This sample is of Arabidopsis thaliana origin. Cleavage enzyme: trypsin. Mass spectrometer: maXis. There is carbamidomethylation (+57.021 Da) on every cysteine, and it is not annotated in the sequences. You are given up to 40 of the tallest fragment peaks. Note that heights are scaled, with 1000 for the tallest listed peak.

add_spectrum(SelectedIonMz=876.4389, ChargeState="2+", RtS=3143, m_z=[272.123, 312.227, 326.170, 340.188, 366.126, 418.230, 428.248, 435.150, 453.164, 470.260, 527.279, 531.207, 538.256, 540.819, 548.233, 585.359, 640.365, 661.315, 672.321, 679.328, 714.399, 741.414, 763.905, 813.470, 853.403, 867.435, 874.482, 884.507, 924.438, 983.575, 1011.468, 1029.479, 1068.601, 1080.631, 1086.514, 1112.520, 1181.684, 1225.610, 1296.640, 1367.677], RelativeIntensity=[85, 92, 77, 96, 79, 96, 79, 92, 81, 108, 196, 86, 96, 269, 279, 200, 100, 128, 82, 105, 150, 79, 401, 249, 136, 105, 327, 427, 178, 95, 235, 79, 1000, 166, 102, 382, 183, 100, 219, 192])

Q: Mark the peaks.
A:
272.123,b3
418.230,y4
527.279,b6
640.365,b7
741.414,b8
853.403,y8
867.435,parent-H2O 2+
924.438,y9
1011.468,y10
1112.520,y11
1225.610,y12
1296.640,y13
1367.677,y14

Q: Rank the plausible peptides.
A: AEALAALTSAFNSSPSSK [0.90]